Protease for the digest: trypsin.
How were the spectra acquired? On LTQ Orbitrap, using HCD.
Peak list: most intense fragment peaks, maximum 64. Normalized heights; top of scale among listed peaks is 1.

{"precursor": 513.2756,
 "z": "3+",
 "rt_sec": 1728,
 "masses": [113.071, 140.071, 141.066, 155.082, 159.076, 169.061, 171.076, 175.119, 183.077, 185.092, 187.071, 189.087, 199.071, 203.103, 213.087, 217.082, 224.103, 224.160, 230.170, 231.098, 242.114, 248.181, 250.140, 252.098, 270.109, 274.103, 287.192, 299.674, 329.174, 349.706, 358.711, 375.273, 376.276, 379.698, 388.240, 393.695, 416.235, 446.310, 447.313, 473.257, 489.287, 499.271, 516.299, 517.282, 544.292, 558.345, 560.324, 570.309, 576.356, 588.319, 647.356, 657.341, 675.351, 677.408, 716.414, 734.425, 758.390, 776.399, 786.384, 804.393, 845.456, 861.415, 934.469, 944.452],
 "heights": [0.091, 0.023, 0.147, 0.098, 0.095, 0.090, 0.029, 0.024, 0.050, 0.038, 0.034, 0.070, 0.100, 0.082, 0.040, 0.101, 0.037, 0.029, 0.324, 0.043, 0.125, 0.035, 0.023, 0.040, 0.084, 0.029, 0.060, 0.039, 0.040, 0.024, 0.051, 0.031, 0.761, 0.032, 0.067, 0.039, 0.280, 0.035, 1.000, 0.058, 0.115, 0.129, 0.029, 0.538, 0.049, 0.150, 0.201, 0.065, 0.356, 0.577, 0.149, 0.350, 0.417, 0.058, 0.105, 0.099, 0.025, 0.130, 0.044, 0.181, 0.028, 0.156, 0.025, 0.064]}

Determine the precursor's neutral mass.
Neutral mass = 3 × (m/z − 1.00728) = 1536.805 Da.

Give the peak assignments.
141.07 internal AS-H2O, 159.08 internal AS, 169.06 internal EG-H2O, 187.07 internal EG, 189.09 internal SE-CO, 199.07 internal SE-H2O, 203.10 internal ET-CO, 213.09 internal ET-H2O, 217.08 internal SE, 224.16 y2²⁺, 230.17 tag ion, 231.10 internal ET, 274.10 internal SEG, 287.19 b1, 358.71 y5-H2O²⁺, 376.28 y1, 388.24 a2, 416.24 b2, 447.31 y2, 489.29 a3, 499.27 b3-H2O, 517.28 b3, 558.35 y3-H2O, 560.32 a4, 570.31 b4-H2O, 576.36 y3, 588.32 b4, 647.36 a5, 657.34 b5-H2O, 675.35 b5, 677.41 y4, 716.41 y5-H2O, 734.43 y5, 776.40 a6, 786.38 b6-H2O, 804.39 b6, 845.46 y6-H2O, 861.42 b7, 944.45 b8-H2O

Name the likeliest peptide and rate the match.
(tmt)-GETASEGTEAK(tmt), 99%

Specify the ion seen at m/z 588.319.
At m/z 588.319 the ion is b4, which denotes the first 4 residues (GETA), charge 1+.

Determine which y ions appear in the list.
y1, y2, y3, y4 and y5.

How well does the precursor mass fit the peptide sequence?
Error in ppm: +0.8 (calculated m/z 513.2752).